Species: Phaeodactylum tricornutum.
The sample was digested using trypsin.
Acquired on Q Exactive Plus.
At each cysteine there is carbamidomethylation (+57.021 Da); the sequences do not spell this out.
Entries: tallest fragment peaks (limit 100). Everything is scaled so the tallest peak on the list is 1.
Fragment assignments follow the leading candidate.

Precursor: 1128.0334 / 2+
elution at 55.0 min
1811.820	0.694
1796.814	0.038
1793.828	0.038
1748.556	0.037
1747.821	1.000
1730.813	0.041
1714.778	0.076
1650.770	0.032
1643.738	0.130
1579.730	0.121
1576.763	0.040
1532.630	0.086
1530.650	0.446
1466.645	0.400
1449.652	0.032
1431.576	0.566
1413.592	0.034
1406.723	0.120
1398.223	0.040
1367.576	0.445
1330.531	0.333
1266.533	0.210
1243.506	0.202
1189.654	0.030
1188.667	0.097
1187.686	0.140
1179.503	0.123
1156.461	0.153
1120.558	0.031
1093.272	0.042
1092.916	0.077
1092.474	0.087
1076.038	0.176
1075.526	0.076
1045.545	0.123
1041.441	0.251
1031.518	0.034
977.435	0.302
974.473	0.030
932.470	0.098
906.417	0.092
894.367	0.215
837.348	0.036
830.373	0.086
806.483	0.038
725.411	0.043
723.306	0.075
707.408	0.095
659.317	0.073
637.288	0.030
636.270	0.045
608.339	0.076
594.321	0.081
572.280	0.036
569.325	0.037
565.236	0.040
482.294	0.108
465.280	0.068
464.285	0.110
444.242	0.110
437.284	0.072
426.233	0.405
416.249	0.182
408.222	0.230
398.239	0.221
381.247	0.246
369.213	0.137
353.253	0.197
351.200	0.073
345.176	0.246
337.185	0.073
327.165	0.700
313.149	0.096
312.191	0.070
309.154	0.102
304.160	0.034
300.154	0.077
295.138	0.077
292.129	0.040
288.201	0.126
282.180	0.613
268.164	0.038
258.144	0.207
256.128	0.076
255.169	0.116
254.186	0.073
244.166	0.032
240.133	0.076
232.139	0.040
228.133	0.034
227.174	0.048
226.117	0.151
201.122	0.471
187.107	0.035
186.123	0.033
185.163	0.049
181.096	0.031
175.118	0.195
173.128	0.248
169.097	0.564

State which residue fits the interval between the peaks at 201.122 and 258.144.
For a gap of 57.022, the match is glycine (G), with residue mass 57.021.

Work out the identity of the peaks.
{"175.118": "y1 +R", "304.160": "y2 +E", "565.236": "y4 +NM(ox)", "636.270": "y5 +A", "723.306": "y6 +S", "837.348": "y7 +N", "894.367": "y8 +G", "1041.441": "y9 +F", "1156.461": "y10 +D", "1243.506": "y11 +S", "1330.531": "y12 +S", "1431.576": "y13 +T", "1530.650": "y14 +V", "1643.738": "y15 +I", "1714.778": "y16 +A", "1811.820": "y17 +P", "906.417": "y17(2+)", "201.122": "b2 +SL", "258.144": "b3 +G", "345.176": "b4 +S", "444.242": "b5 +V", "725.411": "b8 +PAI", "572.280": "y5-CH4SO", "830.373": "y8-CH4SO", "977.435": "y9-CH4SO", "1179.503": "y11-CH4SO", "1266.533": "y12-CH4SO", "1367.576": "y13-CH4SO", "1466.645": "y14-CH4SO", "1579.730": "y15-CH4SO", "1650.770": "y16-CH4SO", "1747.821": "y17-CH4SO", "1793.828": "y17-H2O", "1075.526": "y21-H2O(2+)", "240.133": "b3-H2O", "327.165": "b4-H2O", "426.233": "b5-H2O", "594.321": "b7-H2O", "707.408": "b8-H2O", "806.483": "b9-H2O", "173.128": "a2", "416.249": "a5", "169.097": "int PA", "187.107": "int SV", "268.164": "int VPA", "282.180": "int PAI", "381.247": "int VPAI", "482.294": "int PAIVT", "569.325": "int PAIVTS"}

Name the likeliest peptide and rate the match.
SLGSVPAIVTSSDFGNSANM(ox)ER [0.99]

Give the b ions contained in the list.
b2, b3, b4, b5 and b8.

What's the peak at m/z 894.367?
At m/z 894.367 the ion is y8, which denotes the last 8 residues (GNSANMER), charge 1+.